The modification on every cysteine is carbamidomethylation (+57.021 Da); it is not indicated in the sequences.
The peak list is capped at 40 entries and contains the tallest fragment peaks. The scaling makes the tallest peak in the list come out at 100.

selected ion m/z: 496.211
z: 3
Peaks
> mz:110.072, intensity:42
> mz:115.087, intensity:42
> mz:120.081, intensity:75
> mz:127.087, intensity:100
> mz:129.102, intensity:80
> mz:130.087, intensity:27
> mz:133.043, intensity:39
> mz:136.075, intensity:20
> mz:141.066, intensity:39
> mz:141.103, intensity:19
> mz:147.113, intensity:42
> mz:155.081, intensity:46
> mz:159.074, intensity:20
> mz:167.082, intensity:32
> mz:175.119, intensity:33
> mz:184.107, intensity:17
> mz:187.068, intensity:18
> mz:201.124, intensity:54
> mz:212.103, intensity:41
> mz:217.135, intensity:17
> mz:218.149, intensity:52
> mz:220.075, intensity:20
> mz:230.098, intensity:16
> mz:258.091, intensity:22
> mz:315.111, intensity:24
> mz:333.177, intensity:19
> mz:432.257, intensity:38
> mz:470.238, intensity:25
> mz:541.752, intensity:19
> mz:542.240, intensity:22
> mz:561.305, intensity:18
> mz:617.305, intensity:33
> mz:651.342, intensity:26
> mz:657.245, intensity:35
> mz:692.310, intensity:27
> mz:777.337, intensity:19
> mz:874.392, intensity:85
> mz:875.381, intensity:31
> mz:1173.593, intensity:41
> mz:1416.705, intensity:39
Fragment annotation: 110.072 (imm H); 120.081 (imm F); 127.087 (a2); 129.102 (y1-H2O); 130.087 (y1-NH3); 133.043 (imm C(cam)); 147.113 (y1); 155.081 (b2); 184.107 (internal-PN-CO); 201.124 (y2-NH3); 212.103 (internal-PN); 218.149 (y2); 230.098 (internal-PC-CO); 258.091 (internal-PC); 315.111 (b3); 333.177 (y3); 470.238 (y4); 617.305 (y5); 657.245 (internal-PCFHD); 777.337 (y6); 874.392 (y7)
Ranked matches:
- GPCSPNPCFHDAK (confidence 0.99)
Formula: C62H91N19O20S2
Theoretical neutral mass: 1485.6129 Da
Species: Rattus norvegicus
Residues the ladder does not order: G1-P2, S4-N6

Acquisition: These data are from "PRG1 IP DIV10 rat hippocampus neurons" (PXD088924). The sample derives from Rattus norvegicus. Experimental condition: material: primary hippocampal neurons, immunoprecipitate; time: 10 days in vitro. Protein digestion was performed with trypsin. Instrument for these spectra: Q Exactive HF-X. Processing: isotope clusters collapsed and converted to charge 1; other peaks left as measured.